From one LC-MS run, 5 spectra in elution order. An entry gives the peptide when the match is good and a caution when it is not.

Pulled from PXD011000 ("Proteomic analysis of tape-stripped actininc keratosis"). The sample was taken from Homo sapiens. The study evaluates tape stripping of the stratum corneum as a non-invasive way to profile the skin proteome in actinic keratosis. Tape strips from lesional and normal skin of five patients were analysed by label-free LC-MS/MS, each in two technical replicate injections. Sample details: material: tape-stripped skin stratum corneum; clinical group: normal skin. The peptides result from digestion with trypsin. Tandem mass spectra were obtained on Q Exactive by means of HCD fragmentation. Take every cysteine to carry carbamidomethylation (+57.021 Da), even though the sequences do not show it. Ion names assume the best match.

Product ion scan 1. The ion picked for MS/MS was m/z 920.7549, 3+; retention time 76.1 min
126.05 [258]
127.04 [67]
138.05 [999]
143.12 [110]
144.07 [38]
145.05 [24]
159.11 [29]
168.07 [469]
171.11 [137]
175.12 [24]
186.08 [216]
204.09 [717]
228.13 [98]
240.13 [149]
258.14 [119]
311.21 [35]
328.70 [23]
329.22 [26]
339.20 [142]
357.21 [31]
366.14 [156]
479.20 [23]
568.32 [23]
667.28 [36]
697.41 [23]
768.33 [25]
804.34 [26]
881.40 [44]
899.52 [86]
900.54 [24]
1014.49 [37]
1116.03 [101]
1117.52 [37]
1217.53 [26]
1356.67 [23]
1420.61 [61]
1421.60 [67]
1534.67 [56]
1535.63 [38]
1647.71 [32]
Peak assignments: 175.12 [y1 +R] | 479.20 [y4 +GSC] | 667.28 [y6 +ST] | 804.34 [y7 +H] | 1217.53 [y11] | 171.11 [b2 +VA] | 258.14 [b3 +S] | 357.21 [b4 +V] | 240.13 [b3-H2O] | 339.20 [b4-H2O] | 143.12 [a2] | 329.22 [a4] | 138.05 [HexNAc fragment oxonium] | 144.07 [HexNAc fragment oxonium] | 168.07 [HexNAc-2H2O oxonium] | 186.08 [HexNAc-H2O oxonium] | 204.09 [HexNAc oxonium] | 366.14 [HexHexNAc oxonium] | 1014.49 [Y0 2+] | 1116.03 [Y1 2+] | 228.13 [int. IN]
Assignment: VASVININPN[+730.2644]TTHSTGSCR isolated at M+2 [90%]
Elemental formula: C110H184N30O50S
From protein: Lysosome-associated membrane glycoprotein 2 (LAMP2, P13473)
Location: 248-266
Taxon: Homo sapiens
Precursor neutral mass: 2759.243 Da (M+2 peak)

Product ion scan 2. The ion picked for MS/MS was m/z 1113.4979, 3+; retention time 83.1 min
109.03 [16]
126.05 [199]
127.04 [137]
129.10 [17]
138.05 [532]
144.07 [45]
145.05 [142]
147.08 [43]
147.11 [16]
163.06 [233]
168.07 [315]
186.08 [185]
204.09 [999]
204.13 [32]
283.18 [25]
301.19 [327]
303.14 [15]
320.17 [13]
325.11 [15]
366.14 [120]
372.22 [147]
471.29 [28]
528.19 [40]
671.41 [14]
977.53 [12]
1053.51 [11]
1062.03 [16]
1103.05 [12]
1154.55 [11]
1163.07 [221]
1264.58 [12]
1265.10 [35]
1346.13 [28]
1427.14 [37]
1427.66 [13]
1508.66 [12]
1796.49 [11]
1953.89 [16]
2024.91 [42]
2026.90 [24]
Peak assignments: no ion series assigned
Assignment: unidentified
Precursor neutral mass: 3337.472 Da

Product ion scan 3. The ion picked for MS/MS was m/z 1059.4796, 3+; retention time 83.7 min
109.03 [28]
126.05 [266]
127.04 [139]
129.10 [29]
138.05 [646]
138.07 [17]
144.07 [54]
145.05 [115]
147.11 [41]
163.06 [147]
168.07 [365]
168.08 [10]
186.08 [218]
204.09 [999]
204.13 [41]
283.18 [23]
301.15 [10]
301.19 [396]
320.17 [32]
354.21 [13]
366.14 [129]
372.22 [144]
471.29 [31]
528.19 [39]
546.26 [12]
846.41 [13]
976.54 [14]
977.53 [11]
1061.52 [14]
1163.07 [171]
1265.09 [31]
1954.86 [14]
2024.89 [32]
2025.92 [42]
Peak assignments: 147.11 [y1 +K] | 204.13 [y2 +G] | 301.19 [y3 +P] | 372.22 [y4 +A] | 471.29 [y5 +V] | 976.54 [y10] | 320.17 [b2 +YR] | 546.26 [b4 +PE] | 846.41 [b7 +NSV] | 129.10 [y1-H2O] | 283.18 [y3-H2O] | 354.21 [y4-H2O] | 138.05 [HexNAc fragment oxonium] | 144.07 [HexNAc fragment oxonium] | 168.07 [HexNAc-2H2O oxonium] | 186.08 [HexNAc-H2O oxonium] | 204.09 [HexNAc oxonium] | 366.14 [HexHexNAc oxonium] | 528.19 [Hex2HexNAc oxonium] | 1061.52 [Y0 2+] | 1163.07 [Y1 2+] | 301.15 [int. NSV]
Assignment: YRPENSVAN[+1054.3700]DTGFTVVAPGK [90%]
Elemental formula: C133H210N28O61
Precursor mass error: -0.7 ppm
From protein: Cathepsin L2 (CTSV, O60911)
Location: 213-232
Taxon: Homo sapiens
Precursor neutral mass: 3175.417 Da

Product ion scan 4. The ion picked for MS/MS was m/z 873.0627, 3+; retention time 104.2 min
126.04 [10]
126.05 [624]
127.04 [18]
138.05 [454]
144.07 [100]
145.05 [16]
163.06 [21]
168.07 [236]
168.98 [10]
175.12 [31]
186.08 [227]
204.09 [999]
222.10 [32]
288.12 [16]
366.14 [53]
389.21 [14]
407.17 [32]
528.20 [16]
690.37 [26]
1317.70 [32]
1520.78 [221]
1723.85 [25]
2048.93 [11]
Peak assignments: 175.12 [y1 +R] | 389.21 [y3 +VD] | 690.37 [y6 +TSI] | 288.12 [b3 +TGE] | 138.05 [HexNAc fragment oxonium] | 144.07 [HexNAc fragment oxonium] | 168.07 [HexNAc-2H2O oxonium] | 186.08 [HexNAc-H2O oxonium] | 204.09 [HexNAc oxonium] | 366.14 [HexHexNAc oxonium] | 528.20 [Hex2HexNAc oxonium] | 1317.70 [Y0] | 1520.78 [Y1] | 1723.85 [Y2]
Assignment: TGEIN[+1298.4760]ITSIVDR isolated at M+1 [90%]
Elemental formula: C105H178N20O56
From protein: Desmoglein-1 (DSG1, Q02413)
Location: 106-117
Taxon: Homo sapiens
Precursor neutral mass: 2616.166 Da (M+1 peak)

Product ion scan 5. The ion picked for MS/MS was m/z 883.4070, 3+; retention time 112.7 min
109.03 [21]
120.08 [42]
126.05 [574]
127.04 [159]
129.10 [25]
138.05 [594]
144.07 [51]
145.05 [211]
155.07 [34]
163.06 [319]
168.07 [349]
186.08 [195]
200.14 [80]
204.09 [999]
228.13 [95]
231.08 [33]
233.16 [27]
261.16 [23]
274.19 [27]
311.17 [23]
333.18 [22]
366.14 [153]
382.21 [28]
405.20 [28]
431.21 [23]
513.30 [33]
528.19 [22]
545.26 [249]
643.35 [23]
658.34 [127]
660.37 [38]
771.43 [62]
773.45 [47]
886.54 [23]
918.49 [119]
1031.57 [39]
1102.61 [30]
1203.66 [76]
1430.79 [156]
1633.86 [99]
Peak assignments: 333.18 [y3 +EGK] | 545.26 [y5 +PD] | 658.34 [y6 +L] | 771.43 [y7 +I] | 918.49 [y8 +F] | 1031.57 [y9 +I] | 1102.61 [y10 +A] | 1203.66 [y11 +T] | 228.13 [b2 +NI] | 513.30 [b5 +TAI] | 660.37 [b6 +F] | 773.45 [b7 +I] | 886.54 [b8 +L] | 129.10 [y1-H2O] | 311.17 [b3-H2O] | 382.21 [b4-H2O] | 643.35 [b6-NH3] | 200.14 [a2] | 138.05 [HexNAc fragment oxonium] | 144.07 [HexNAc fragment oxonium] | 168.07 [HexNAc-2H2O oxonium] | 186.08 [HexNAc-H2O oxonium] | 204.09 [HexNAc oxonium] | 366.14 [HexHexNAc oxonium] | 528.19 [Hex2HexNAc oxonium] | 1430.79 [Y0] | 1633.86 [Y1] | 233.16 [int. IF-CO] | 261.16 [int. IF] | 120.08 [imm F]
Assignment: N[+1216.4229]ITAIFILPDEGK isolated at M+1 [90%]
Elemental formula: C112H183N17O55
From protein: Serpin A12 (SERPINA12, Q8IW75)
Location: 267-279
Taxon: Homo sapiens
Precursor neutral mass: 2647.199 Da (M+1 peak)